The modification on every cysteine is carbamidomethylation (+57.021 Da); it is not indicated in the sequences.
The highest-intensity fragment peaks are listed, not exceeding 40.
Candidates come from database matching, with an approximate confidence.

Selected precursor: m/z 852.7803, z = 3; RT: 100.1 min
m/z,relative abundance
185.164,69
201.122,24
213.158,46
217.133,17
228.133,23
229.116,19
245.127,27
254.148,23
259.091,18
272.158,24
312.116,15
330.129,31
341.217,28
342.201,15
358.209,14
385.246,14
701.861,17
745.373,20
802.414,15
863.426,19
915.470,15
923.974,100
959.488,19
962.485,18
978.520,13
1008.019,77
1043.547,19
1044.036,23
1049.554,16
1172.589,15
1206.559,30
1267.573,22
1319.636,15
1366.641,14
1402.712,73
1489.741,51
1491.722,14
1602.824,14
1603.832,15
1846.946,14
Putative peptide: LVEEAPAPFLSPEQEELLRSSSK (high, 90%)
Theoretical neutral mass: 2555.3119 Da
Intensity explained: 73%
Cleavages seen: 9 of 22
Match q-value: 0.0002
Precursor neutral mass: 2555.319 Da
Order not fixed by the main ion series: L1-V2, P8-F9, P12-K23
Peak annotations: {"a2": 185.16, "int LS": 201.12, "b2": 213.16, "int PF-CO": 217.13, "int VE": 229.12, "int PF": 245.13, "int EE": 259.09, "int EEA-H2O": 312.12, "int EEA": 330.13, "b3": 342.20, "int PFL": 358.21, "y12++": 701.86, "y13++": 745.37, "y16-NH3++": 915.47, "y16++": 923.97, "y17++": 959.49, "y18++": 1008.02, "y19++": 1043.55, "b10-H2O": 1049.55, "y21++": 1172.59, "y12": 1402.71, "y13": 1489.74, "b14-NH3": 1491.72, "y14": 1602.82, "y14 isotope": 1603.83, "y16": 1846.95}

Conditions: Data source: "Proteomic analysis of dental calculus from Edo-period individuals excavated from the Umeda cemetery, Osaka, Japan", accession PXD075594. Sample conditions: organism: Homo sapiens; material: dental calculus (archaeological). Cleavage enzyme: trypsin. How were the spectra acquired? On Q Exactive Plus, using HCD.